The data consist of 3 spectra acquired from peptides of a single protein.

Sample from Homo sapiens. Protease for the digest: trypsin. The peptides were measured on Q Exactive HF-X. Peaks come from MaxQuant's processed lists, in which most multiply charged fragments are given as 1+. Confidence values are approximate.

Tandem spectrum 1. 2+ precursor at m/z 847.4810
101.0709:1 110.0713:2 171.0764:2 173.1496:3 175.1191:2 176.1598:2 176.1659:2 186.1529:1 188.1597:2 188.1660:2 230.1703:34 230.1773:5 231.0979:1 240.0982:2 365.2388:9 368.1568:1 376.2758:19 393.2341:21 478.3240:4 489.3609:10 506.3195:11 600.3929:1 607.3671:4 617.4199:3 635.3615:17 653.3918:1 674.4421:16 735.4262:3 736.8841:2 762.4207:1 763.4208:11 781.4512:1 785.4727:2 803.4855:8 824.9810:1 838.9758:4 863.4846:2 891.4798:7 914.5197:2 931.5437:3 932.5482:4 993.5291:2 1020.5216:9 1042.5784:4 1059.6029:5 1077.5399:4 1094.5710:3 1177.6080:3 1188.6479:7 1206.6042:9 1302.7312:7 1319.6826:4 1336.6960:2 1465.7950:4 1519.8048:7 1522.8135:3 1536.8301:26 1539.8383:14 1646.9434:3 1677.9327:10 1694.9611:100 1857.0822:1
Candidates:
#1 (+229.16)-YLEQQEGQLK(+229.16) - 99%
Matched peaks:
101.0709 1 immonium Q
110.0713 2 unknown
171.0764 2 unknown
173.1496 3 unknown
175.1191 2 unknown
176.1598 2 unknown
176.1659 2 unknown
186.1529 1 unknown
188.1597 2 unknown
188.1660 2 unknown
230.1703 34 whole tag
230.1773 5 unknown
231.0979 1 unknown
240.0982 2 unknown
365.2388 9 a1
368.1568 1 unknown
376.2758 19 y1
393.2341 21 b1
478.3240 4 a2
489.3609 10 y2
506.3195 11 b2
600.3929 1 y3-NH3
607.3671 4 a3
617.4199 3 y3
635.3615 17 b3
653.3918 1 unknown
674.4421 16 y4
735.4262 3 a4
736.8841 2 unknown
762.4207 1 unknown
763.4208 11 b4
781.4512 1 unknown
785.4727 2 y5-H2O
803.4855 8 y5
824.9810 1 unknown
838.9758 4 p-NH3 2+
863.4846 2 a5
891.4798 7 b5
914.5197 2 y6-NH3
931.5437 3 y6
932.5482 4 unknown
993.5291 2 unknown
1020.5216 9 b6
1042.5784 4 y7-NH3
1059.6029 5 y7
1077.5399 4 b7
1094.5710 3 unknown
1177.6080 3 unknown
1188.6479 7 y8
1206.6042 9 unknown
1302.7312 7 unknown
1319.6826 4 unknown
1336.6960 2 unknown
1465.7950 4 unknown
1519.8048 7 unknown
1522.8135 3 unknown
1536.8301 26 unknown
1539.8383 14 unknown
1646.9434 3 unknown
1677.9327 10 unknown
1694.9611 100 unknown
1857.0822 1 unknown

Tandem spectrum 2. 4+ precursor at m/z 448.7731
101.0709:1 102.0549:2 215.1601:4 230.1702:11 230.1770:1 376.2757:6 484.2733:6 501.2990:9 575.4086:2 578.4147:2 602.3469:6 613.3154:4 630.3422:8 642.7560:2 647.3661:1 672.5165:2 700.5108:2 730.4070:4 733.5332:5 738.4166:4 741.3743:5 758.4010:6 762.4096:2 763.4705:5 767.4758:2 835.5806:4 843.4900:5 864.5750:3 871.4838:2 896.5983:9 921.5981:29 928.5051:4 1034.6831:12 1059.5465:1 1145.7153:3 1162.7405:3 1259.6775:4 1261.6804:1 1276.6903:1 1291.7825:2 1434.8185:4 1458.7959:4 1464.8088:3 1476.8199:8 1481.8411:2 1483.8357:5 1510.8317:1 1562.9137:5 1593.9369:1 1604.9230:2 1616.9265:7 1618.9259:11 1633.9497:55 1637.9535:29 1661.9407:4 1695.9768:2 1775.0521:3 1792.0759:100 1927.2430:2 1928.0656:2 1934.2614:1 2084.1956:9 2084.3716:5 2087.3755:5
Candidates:
#1 (+229.16)-RDEQLGMK(+229.16)K(+229.16) - 99%
Matched peaks:
101.0709 1 immonium Q
102.0549 2 immonium E
215.1601 4 unknown
230.1702 11 whole tag
230.1770 1 unknown
376.2757 6 y1
484.2733 6 b2-NH3
501.2990 9 b2
575.4086 2 unknown
578.4147 2 unknown
602.3469 6 a3
613.3154 4 b3-NH3
630.3422 8 b3
642.7560 2 unknown
647.3661 1 unknown
672.5165 2 unknown
700.5108 2 unknown
730.4070 4 a4
733.5332 5 y2
738.4166 4 unknown
741.3743 5 b4-NH3
758.4010 6 b4
762.4096 2 unknown
763.4705 5 unknown
767.4758 2 unknown
835.5806 4 unknown
843.4900 5 a5
864.5750 3 y3
871.4838 2 b5
896.5983 9 unknown
921.5981 29 y4
928.5051 4 b6
1034.6831 12 y5
1059.5465 1 b7
1145.7153 3 y6-NH3
1162.7405 3 y6
1259.6775 4 unknown
1261.6804 1 unknown
1276.6903 1 unknown
1291.7825 2 y7
1434.8185 4 unknown
1458.7959 4 unknown
1464.8088 3 unknown
1476.8199 8 unknown
1481.8411 2 unknown
1483.8357 5 unknown
1510.8317 1 unknown
1562.9137 5 unknown
1593.9369 1 unknown
1604.9230 2 unknown
1616.9265 7 unknown
1618.9259 11 unknown
1633.9497 55 unknown
1637.9535 29 unknown
1661.9407 4 unknown
1695.9768 2 unknown
1775.0521 3 unknown
1792.0759 100 p
1927.2430 2 unknown
1928.0656 2 unknown
1934.2614 1 unknown
2084.1956 9 unknown
2084.3716 5 unknown
2087.3755 5 unknown

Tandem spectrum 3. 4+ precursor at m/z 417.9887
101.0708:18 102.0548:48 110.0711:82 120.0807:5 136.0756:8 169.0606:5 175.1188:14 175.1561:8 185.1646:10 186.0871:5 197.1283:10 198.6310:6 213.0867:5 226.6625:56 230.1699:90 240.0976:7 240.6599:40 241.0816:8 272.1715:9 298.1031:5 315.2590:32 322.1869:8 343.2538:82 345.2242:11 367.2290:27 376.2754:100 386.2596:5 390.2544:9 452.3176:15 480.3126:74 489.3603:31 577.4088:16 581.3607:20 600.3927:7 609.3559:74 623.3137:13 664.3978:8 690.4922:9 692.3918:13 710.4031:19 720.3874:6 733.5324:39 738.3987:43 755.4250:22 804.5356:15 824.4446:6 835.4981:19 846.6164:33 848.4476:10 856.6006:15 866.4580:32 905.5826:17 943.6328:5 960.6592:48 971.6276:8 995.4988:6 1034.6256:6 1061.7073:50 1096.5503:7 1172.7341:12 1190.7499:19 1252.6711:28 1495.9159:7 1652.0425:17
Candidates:
#1 (+229.16)-HLEEQEGQLK(+229.16) - 99%
Matched peaks:
101.0708 18 immonium Q
102.0548 48 immonium E
110.0711 82 immonium H
120.0807 5 unknown
136.0756 8 unknown
169.0606 5 unknown
175.1188 14 unknown
175.1561 8 unknown
185.1646 10 unknown
186.0871 5 unknown
197.1283 10 unknown
198.6310 6 unknown
213.0867 5 unknown
226.6625 56 unknown
230.1699 90 whole tag
240.0976 7 unknown
240.6599 40 b2 2+
241.0816 8 unknown
272.1715 9 unknown
298.1031 5 unknown
315.2590 32 unknown
322.1869 8 unknown
343.2538 82 unknown
345.2242 11 unknown
367.2290 27 b1
376.2754 100 y1
386.2596 5 unknown
390.2544 9 unknown
452.3176 15 a2
480.3126 74 b2
489.3603 31 y2
577.4088 16 unknown
581.3607 20 a3
600.3927 7 y3-NH3
609.3559 74 b3
623.3137 13 unknown
664.3978 8 unknown
690.4922 9 unknown
692.3918 13 unknown
710.4031 19 a4
720.3874 6 b4-H2O
733.5324 39 unknown
738.3987 43 b4
755.4250 22 unknown
804.5356 15 unknown
824.4446 6 unknown
835.4981 19 unknown
846.6164 33 unknown
848.4476 10 b5-H2O
856.6006 15 unknown
866.4580 32 b5
905.5826 17 unknown
943.6328 5 unknown
960.6592 48 unknown
971.6276 8 unknown
995.4988 6 b6
1034.6256 6 unknown
1061.7073 50 unknown
1096.5503 7 unknown
1172.7341 12 unknown
1190.7499 19 unknown
1252.6711 28 unknown
1495.9159 7 unknown
1652.0425 17 unknown

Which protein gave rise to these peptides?
Involucrin (IVL, P07476).

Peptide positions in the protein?
RDEQLGMKK (141-149), YLEQQEGQLK (285-294), HLEEQEGQLK (432-441).

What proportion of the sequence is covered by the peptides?
They cover 5% of the protein, 29 of its 585 residues.